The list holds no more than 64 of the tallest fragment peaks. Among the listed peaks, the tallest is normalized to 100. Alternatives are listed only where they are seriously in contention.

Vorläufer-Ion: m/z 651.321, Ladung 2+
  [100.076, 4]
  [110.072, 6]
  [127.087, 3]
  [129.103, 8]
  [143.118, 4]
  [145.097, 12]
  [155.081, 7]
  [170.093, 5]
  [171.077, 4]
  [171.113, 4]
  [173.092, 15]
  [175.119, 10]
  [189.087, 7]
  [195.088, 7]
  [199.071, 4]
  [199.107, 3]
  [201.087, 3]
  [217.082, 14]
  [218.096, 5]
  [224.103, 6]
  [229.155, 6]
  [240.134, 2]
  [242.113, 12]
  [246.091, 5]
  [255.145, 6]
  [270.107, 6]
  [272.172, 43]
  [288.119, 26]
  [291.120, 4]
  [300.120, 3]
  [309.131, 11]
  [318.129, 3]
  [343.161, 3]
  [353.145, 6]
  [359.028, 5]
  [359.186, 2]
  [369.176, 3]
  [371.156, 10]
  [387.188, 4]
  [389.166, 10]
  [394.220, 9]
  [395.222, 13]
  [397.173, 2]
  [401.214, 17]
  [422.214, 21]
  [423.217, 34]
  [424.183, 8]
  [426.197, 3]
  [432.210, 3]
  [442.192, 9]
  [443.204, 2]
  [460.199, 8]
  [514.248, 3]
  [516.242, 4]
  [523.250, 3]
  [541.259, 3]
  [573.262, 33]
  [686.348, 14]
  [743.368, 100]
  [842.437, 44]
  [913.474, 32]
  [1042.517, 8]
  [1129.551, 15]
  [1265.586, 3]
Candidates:
* ATSEAVGLGDEPR (prob. 0.99)
Modifications: none; Elemental formula: C53H88N16O22; Intensity explained: 72%; Bond coverage: 11 of 12; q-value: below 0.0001; Source protein: Uncharacterized protein (FRAAL1335, Q0RR28); Taxon: Frankia alni; Precursor neutral mass: 1300.627 Da; Order taken from the database: A1-T2
Labelled peaks: y7 743.368, y8 842.437, y2 272.172, y5 573.262, y9 913.474, int SEA 288.119, y3 401.214, b2 173.092, y11 1129.551, int SE 217.082, y6 686.348, b3-H2O 242.113, a2 145.097, b4-H2O 371.156, b4 389.166, y1 175.119, b5-H2O 442.192, y10 1042.517, b5 460.199, b2-H2O 155.081, int TS 189.087, y2-NH3 255.145, int SEA-H2O 270.107, int SE-H2O 199.071, int SEAV 387.188, int AV 171.113, int TS-H2O 171.077, y4 516.242, int AV-CO 143.118, b6-H2O 541.259, int TSE-H2O 300.120, int TSE 318.129, int GLGD 343.161, a5 432.210, int EA 201.087

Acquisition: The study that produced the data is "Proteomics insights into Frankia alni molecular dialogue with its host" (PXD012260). Material from Frankia alni ACN14a was analysed. The sample: strain: ACN14a. Digested with trypsin. Spectrometer: Q Exactive.